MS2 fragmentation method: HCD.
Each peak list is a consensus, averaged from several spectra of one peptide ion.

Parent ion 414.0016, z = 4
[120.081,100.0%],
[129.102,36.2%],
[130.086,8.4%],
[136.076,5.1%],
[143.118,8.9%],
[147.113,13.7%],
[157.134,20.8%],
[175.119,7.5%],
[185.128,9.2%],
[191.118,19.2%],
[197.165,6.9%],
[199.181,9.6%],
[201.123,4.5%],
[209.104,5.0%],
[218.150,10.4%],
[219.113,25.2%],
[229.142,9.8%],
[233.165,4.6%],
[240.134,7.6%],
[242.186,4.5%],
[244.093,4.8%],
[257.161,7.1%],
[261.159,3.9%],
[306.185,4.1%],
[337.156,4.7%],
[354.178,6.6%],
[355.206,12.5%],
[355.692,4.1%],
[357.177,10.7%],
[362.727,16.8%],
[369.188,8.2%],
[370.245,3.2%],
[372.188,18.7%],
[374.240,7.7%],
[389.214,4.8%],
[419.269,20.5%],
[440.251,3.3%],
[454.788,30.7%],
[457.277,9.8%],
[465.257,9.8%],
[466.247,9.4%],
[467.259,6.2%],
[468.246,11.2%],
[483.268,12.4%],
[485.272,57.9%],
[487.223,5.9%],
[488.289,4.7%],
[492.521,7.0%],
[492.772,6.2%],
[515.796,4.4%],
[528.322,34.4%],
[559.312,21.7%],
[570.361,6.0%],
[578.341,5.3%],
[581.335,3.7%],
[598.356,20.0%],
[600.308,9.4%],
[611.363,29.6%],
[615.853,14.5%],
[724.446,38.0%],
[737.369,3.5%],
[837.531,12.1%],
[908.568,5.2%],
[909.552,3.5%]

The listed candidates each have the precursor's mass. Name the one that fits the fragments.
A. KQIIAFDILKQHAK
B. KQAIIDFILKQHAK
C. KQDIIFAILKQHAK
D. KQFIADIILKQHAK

Which one? C, KQDIIFAILKQHAK.

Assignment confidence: very high, 99%
Peaks accounted for:
147.113,y1+
218.150,y2+
355.206,y3+
483.268,y4+
611.363,y5+
306.185,y5++
724.446,y6+
362.727,y6++
837.531,y7+
419.269,y7++
908.568,y8+
454.788,y8++
528.322,y9++
257.161,b2+
372.188,b3+
485.272,b4+
598.356,b5+
129.102,y1-H2O+
130.086,y1-NH3+
201.123,y2-NH3+
465.257,y4-H2O+
240.134,b2-NH3+
120.081,b2-H2O++
354.178,b3-H2O+
467.259,b4-H2O+
468.246,b4-NH3+
581.335,b5-NH3+
457.277,a4+
570.361,a5+
157.134,int. AI-CO
185.128,int. AI
191.118,int. FA-CO
209.104,int. HA
219.113,int. FA
233.165,int. IF-CO
242.186,int. LK
244.093,int. QD
261.159,int. IF
337.156,int. QHA
357.177,int. QDI
370.245,int. LKQ
374.240,int. IIF